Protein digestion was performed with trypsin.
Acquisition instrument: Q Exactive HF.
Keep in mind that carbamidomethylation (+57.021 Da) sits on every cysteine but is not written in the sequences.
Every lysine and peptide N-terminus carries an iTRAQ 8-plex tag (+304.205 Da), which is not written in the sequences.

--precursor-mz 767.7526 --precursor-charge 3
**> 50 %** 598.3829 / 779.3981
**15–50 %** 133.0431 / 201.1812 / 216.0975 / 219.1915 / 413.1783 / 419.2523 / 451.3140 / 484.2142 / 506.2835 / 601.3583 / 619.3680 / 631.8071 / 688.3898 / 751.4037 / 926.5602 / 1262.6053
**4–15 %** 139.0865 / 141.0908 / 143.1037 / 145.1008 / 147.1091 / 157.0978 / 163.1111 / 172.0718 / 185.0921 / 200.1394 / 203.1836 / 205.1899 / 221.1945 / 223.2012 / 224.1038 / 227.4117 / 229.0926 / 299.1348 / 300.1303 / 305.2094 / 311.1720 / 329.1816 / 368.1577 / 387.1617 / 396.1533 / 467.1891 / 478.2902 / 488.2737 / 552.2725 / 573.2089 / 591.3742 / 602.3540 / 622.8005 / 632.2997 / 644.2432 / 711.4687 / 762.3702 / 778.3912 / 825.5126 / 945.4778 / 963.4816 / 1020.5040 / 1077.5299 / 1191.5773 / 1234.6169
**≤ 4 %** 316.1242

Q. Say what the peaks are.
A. 451.3140 -> y1+ +K | 598.3829 -> y2+ +F | 711.4687 -> y3+ +L | 825.5126 -> y4+ +N | 926.5602 -> y5+ +T | 419.2523 -> b1+ +N | 506.2835 -> b2+ +S | 619.3680 -> b3+ +L | 779.3981 -> b4+ +C | 963.4816 -> b6+ +PS | 1020.5040 -> b7+ +G | 1077.5299 -> b8+ +G | 1191.5773 -> b9+ +N | 1262.6053 -> b10+ +A | 488.2737 -> b2-H2O+ | 601.3583 -> b3-H2O+ | 762.3702 -> b4-NH3+ | 945.4778 -> b6-H2O+ | 478.2902 -> a2+ | 591.3742 -> a3+ | 751.4037 -> a4+ | 1234.6169 -> a10+ | 157.0978 -> int(PS-CO) | 172.0718 -> int(GN) | 185.0921 -> int(PS) | 216.0975 -> int(TN) | 229.0926 -> int(GGN) | 299.1348 -> int(PSGG) | 300.1303 -> int(GGNA) | 311.1720 -> int(ITN-H2O) | 316.1242 -> int(SGGN) | 329.1816 -> int(ITN) | 413.1783 -> int(PSGGN) | 484.2142 -> int(PSGGNA) | 133.0431 -> C(cam) immonium | 305.2094 -> cleaved tag

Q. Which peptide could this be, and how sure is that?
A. NSLCPSGGNAITNLFK
P(correct): 99%

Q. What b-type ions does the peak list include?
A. b1, b2, b3, b4, b6, b7, b8, b9 and b10.

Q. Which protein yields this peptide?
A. Tetraspanin (A0A8C2SIB3), residues 290 to 305 (not unique: other genes encoding it, 9).

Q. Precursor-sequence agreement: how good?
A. The mass error is -2.1 ppm, as the calculated m/z is 767.7542.